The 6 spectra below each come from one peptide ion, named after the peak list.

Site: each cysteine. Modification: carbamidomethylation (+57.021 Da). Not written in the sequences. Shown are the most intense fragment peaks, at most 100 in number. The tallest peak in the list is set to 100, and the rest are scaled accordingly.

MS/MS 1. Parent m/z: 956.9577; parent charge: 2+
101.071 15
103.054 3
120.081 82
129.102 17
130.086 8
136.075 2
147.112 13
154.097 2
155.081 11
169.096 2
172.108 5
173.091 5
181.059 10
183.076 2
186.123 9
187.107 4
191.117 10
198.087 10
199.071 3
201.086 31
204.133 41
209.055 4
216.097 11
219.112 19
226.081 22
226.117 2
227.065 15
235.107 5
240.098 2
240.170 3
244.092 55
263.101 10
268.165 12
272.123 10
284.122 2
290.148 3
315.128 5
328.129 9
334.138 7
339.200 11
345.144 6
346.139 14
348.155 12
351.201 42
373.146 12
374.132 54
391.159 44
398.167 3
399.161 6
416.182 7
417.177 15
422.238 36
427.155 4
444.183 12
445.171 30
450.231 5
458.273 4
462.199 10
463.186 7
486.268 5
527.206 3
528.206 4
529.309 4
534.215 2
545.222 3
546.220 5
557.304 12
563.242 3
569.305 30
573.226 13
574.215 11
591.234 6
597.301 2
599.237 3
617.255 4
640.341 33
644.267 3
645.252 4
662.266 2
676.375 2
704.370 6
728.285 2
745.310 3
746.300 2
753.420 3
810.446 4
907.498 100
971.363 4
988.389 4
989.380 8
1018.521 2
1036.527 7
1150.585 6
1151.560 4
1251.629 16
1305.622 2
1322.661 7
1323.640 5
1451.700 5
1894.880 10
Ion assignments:
a1	101.071
immonium F	120.081
y1-H2O	129.102
y1-NH3	130.086
y1	147.112
int PG	155.081
int AT	173.091
int AE-H2O	183.076
y2-H2O	186.123
y2-NH3	187.107
int FA-CO	191.117
int AE	201.086
y2	204.133
a2	216.097
int FA	219.112
b2-H2O	226.081
b2-NH3	227.065
int DF-CO	235.107
b2	244.092
int DF	263.101
int PGL	268.165
int AEA	272.123
int EPG	284.122
int AFA	290.148
int DFA	334.138
int PGLA	339.200
int FAE	348.155
y3	351.201
b3-H2O	373.146
b3-NH3	374.132
b3	391.159
int NEPG	398.167
y4	422.238
b4-H2O	444.183
b4-NH3	445.171
b4	462.199
int PGLAF	486.268
int PGLAFA	557.304
a5	563.242
y5	569.305
b5-H2O	573.226
b5-NH3	574.215
b5	591.234
y6	640.341
b6-H2O	644.267
b6-NH3	645.252
b6	662.266
b7-H2O	745.310
b7-NH3	746.300
y7	753.420
y8	810.446
y9	907.498
b9-H2O	988.389
b9-NH3	989.380
y10-H2O	1018.521
y10	1036.527
y11	1150.585
y12	1251.629
y13-NH3	1305.622
y13	1322.661
y14	1451.700
Shortlist:
1. QDFAEATNEPGLAFAFGK | 0.99
PTMs: none
Backbone bonds with an ion: 16 of 17
Protein match: Aspartate protease (DASC09_044640, A0AAV5QRR2)
Observed mass: 1911.901 Da
Order taken from the database: Q1-D2

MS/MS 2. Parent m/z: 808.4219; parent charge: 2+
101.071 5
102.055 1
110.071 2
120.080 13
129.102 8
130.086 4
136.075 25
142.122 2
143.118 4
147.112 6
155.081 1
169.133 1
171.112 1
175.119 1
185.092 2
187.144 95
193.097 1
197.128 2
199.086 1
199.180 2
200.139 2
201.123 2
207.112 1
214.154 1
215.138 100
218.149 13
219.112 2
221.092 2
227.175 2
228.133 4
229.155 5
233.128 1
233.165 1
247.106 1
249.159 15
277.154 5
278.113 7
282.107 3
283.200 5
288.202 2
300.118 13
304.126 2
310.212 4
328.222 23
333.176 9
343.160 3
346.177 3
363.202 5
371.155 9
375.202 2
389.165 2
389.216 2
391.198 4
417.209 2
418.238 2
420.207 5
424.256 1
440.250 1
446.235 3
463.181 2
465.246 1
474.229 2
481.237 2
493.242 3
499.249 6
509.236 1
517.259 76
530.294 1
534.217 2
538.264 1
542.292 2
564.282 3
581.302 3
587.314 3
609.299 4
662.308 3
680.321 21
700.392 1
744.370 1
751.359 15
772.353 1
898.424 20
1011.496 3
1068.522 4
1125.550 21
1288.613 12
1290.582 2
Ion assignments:
immonium F	120.080
y1-H2O	129.102
y1-NH3	130.086
immonium Y	136.075
int GL-CO	143.118
y1	147.112
int GL	171.112
a2	187.144
int YG-CO	193.097
b2-H2O	197.128
int LL-CO	199.180
b2	215.138
int FA	219.112
int YG	221.092
int LL	227.175
int GGL	228.133
int LY-CO	249.159
int LY	277.154
int YGG	278.113
b3-H2O	310.212
b3	328.222
int PADS	371.155
int GGLF	375.202
int GLFA	389.216
int LYGG	391.198
y4	420.207
y5-H2O	499.249
y5	517.259
b5-H2O	530.294
b6-H2O	587.314
y6-H2O	662.308
y6	680.321
b7-H2O	700.392
y7	751.359
y8	898.424
y10	1068.522
y11	1125.550
y12	1288.613
Shortlist:
1. TLLYGGLFAYPADSK | 0.99
PTMs: none
Backbone bonds with an ion: 10 of 14
Protein match: Fructose-1,6-bisphosphatase (DASC09_026100, A0AAV5QLR1)
Observed mass: 1614.829 Da
Order taken from the database: T1-L2, G6-L7, A12-S14

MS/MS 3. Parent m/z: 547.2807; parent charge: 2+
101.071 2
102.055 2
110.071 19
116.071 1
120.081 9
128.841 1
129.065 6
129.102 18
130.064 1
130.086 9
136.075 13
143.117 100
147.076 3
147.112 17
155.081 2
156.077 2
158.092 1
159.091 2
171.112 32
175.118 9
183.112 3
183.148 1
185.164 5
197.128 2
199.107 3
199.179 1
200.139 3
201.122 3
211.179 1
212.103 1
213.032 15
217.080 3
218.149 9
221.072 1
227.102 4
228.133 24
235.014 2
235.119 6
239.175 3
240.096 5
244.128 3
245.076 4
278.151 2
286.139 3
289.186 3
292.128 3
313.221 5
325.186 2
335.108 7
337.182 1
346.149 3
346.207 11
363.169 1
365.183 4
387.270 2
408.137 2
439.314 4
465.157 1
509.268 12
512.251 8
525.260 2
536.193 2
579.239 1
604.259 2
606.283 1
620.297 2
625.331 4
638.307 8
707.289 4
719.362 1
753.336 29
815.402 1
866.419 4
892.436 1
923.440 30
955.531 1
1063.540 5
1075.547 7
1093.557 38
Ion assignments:
int GA-CO	101.071
immonium E	102.055
int GA	129.065
y1-H2O	129.102
y1-NH3	130.086
immonium Y	136.075
a2	143.117
y1	147.112
b2	171.112
a3	200.139
y2-NH3	201.122
int DE-CO	217.080
y2	218.149
b3	228.133
int DE	245.076
int GLD	286.139
y3	289.186
int YGA	292.128
y4	346.207
int DEY	408.137
int DEYG	465.157
y5	509.268
y6-H2O	620.297
y6	638.307
y7	753.336
y8	866.419
y9	923.440
Shortlist:
1. GLGLDEYGAAK | 0.99
PTMs: none
Backbone bonds with an ion: 9 of 10
Protein match: RuvB-like helicase (DASC09_033060, A0AAV5QMP4)
Observed mass: 1092.547 Da
Order taken from the database: G1-L2

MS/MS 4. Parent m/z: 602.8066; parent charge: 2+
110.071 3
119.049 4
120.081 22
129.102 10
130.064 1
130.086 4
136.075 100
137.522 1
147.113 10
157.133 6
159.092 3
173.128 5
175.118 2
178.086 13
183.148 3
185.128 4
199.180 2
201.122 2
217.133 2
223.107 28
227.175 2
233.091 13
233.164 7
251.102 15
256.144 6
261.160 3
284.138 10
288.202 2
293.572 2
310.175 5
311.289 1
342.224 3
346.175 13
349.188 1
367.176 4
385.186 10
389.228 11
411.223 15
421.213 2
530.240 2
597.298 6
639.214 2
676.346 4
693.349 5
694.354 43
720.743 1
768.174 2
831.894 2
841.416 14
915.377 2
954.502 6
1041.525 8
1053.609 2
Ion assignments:
immonium F	120.081
y1-H2O	129.102
y1-NH3	130.086
immonium Y	136.075
y1	147.113
immonium W	159.092
int SL-CO	173.128
int SL	201.122
a2	223.107
b2-H2O	233.091
int LF-CO	233.164
b2	251.102
int PW-CO	256.144
int LF	261.160
int PW	284.138
y2	310.175
b3-H2O	346.175
int PWT-H2O	367.176
int PWT	385.186
y3	411.223
y6++	421.213
y4	597.298
y5-H2O	676.346
y5	694.354
y6	841.416
y7	954.502
y8	1041.525
Shortlist:
1. YSLFPWTYK | 0.99
PTMs: none
Backbone bonds with an ion: 8 of 8
Protein match: Mco32 protein (DASC09_056970, A0AAV5QTW7)
Observed mass: 1203.599 Da
Order taken from the database: none

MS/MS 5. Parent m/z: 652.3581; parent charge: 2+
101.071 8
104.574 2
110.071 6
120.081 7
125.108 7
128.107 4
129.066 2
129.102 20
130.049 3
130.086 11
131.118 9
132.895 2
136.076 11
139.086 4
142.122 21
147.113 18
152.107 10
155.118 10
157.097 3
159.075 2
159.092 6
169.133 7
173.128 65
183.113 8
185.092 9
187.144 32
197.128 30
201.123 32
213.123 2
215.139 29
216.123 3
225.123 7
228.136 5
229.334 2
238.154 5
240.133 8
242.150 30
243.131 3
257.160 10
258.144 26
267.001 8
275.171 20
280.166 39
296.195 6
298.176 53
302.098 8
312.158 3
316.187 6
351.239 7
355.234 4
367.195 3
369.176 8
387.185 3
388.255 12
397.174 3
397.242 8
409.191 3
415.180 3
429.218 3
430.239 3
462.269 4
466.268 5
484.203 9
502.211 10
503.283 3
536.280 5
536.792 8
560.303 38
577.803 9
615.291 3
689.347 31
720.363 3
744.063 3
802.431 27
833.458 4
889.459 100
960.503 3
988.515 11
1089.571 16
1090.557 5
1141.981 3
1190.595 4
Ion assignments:
immonium Q	101.071
y1-H2O	129.102
y1-NH3	130.086
y1	147.113
int TV-CO	173.128
int TV-H2O	183.113
a2	187.144
b2-H2O	197.128
int TV	201.123
b2	215.139
int LE-H2O	225.123
int IQ	242.150
int LE	243.131
y2-H2O	257.160
y2-NH3	258.144
y2	275.171
b3-H2O	298.176
int EGD	302.098
b3	316.187
int SLEG	387.185
y3	388.255
b4-H2O	397.242
int LEGD	415.180
y4	503.283
y5	560.303
y6	689.347
y7	802.431
y8	889.459
y10	1089.571
Shortlist:
1. LTTVSLEGDIQK | 0.99
PTMs: none
Backbone bonds with an ion: 10 of 11
Protein match: Tda3 protein (DASC09_015790, A0AAV5QHN8)
Observed mass: 1302.702 Da
Order taken from the database: L1-T2

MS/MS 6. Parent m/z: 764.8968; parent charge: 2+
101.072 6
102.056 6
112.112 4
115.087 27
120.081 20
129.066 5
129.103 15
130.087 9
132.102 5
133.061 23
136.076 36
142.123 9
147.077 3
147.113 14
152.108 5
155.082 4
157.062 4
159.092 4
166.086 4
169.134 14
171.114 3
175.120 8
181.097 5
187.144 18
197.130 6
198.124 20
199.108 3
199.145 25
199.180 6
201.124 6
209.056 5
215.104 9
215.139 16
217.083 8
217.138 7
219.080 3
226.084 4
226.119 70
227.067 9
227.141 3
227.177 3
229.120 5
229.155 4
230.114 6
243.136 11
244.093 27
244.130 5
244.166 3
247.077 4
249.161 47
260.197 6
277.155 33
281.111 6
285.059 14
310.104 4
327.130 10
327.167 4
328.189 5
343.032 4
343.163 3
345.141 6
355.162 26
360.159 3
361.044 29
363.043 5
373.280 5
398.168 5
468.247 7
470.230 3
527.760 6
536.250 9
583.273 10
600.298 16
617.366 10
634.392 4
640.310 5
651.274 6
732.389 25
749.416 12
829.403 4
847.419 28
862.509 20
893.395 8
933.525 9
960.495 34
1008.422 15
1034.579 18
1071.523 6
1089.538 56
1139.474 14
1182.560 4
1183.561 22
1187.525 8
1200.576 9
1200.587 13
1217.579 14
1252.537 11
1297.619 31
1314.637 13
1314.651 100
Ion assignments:
immonium Q	101.072
immonium E	102.056
y1	132.102
a2	187.144
b2-H2O	197.130
b2	215.139
y2-H2O	243.136
int TPQ	327.167
int PQE	355.162
int PQEI	468.247
int PQEID	583.273
y10-H2O++	600.298
y5	617.366
y6	732.389
y7-H2O	829.403
y7	847.419
y8	960.495
y9-H2O	1071.523
y9	1089.538
y10-NH3	1200.576
y10	1217.579
y11-NH3	1297.619
y11	1314.651
Shortlist:
1. LTPQEIDDRLSEL | 0.99
PTMs: none
Backbone bonds with an ion: 8 of 12
Protein match: Proteasome core particle subunit alpha 2 (DASC09_019060, A0AAV5QIS3)
Observed mass: 1527.779 Da
Order taken from the database: L1-T2, R9-E12

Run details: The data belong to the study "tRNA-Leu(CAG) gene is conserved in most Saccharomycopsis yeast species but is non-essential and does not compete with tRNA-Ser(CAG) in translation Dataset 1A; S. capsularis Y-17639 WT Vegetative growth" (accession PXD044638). Sample source (organism): Saccharomycopsis capsularis. Cells scraped from plates, lysed and digested with LysC/trypsin using Preomics iST kit, with or without iST column fractionation; C18 nanoLC (60 or 180 min gradient) on Q Exactive, data-dependent top-12 HCD. Enzymatic digestion was performed using trypsin. The measurements were made on Q Exactive. Note that fragments of known charge are reported as if singly charged.